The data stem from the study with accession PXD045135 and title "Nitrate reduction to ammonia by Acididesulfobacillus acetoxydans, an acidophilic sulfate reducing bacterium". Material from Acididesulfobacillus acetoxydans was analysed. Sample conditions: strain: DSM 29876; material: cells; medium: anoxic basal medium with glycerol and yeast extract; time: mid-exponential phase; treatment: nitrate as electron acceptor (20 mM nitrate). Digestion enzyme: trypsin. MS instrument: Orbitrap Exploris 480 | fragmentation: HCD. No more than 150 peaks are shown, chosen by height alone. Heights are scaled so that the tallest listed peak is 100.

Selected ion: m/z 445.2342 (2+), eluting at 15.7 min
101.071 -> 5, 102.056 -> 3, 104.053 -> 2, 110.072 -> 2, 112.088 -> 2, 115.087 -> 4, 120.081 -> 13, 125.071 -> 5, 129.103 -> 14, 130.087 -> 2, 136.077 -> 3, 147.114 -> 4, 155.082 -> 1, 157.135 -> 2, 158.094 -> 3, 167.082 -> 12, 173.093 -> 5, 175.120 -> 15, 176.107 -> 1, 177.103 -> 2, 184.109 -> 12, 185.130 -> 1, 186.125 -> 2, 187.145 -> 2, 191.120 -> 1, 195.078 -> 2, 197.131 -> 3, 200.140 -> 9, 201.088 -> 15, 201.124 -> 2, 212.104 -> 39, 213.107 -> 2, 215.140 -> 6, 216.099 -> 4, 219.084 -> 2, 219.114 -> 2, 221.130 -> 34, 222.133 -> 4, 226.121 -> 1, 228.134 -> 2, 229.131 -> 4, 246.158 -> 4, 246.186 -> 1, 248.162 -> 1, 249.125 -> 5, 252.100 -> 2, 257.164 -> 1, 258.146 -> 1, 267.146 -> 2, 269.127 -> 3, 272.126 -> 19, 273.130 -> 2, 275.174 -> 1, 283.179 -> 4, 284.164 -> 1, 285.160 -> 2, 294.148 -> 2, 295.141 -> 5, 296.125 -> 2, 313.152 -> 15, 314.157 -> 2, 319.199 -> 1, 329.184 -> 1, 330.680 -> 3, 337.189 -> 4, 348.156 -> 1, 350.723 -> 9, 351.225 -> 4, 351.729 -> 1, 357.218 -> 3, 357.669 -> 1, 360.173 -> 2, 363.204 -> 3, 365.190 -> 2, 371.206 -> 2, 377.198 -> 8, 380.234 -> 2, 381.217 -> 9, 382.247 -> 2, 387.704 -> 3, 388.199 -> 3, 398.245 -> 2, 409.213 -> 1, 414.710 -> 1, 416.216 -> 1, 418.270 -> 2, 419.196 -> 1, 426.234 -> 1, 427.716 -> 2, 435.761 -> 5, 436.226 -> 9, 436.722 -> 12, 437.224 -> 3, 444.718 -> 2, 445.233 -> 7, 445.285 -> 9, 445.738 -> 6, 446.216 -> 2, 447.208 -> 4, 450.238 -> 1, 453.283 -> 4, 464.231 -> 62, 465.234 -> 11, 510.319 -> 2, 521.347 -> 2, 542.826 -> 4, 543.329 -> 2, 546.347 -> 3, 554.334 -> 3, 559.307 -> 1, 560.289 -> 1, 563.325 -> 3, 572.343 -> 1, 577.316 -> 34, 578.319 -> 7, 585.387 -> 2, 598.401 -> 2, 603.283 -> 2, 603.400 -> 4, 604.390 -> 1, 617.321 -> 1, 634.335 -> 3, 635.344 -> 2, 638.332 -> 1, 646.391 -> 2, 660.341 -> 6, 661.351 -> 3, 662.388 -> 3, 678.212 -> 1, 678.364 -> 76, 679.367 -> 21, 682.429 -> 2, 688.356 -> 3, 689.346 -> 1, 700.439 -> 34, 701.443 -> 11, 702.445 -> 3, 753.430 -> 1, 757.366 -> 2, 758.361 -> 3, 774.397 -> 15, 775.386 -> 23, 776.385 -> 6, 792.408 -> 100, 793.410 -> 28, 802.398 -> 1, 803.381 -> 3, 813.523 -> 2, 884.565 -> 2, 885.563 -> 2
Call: PNTLSMAR
How sure: near certain
Lower-ranked matches: none in contention
Elemental formula: C36H64N12O12S
Matched intensity: 59%
Bond coverage: 7 of 7
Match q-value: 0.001
Protein's organism: Acididesulfobacillus acetoxydans
Measured neutral mass: 888.454 Da
Peak identities:
175.120 y1
246.158 y2
377.198 y3
464.231 y4
577.316 y5
678.364 y6
792.408 y7
212.104 b2
313.152 b3
426.234 b4
158.094 y1-NH3
229.131 y2-NH3
360.173 y3-NH3
447.208 y4-NH3
559.307 y5-H2O
560.289 y5-NH3
330.680 y6-H2O²⁺
774.397 y7-H2O
775.386 y7-NH3
387.704 y7-H2O²⁺
195.078 b2-NH3
295.141 b3-H2O
296.125 b3-NH3
409.213 b4-NH3
184.109 a2
285.160 a3
398.245 a4
436.226 parent-H2O²⁺
436.722 parent-NH3²⁺
445.233 parent²⁺
187.145 int(TL-CO)
197.131 int(TL-H2O)
201.124 int(LS)
215.140 int(TL)
216.099 int(NT)
329.184 int(NTL)
416.216 int(NTLS)
104.053 imm. M
112.088 imm. R-NH3
213.107 b2 M+1
314.157 b3 M+1
437.224 parent-NH3²⁺ M+1
445.738 parent²⁺ M+1
465.234 y4 M+1
578.319 y5 M+1
679.367 y6 M+1
776.385 y7-NH3 M+1
793.410 y7 M+1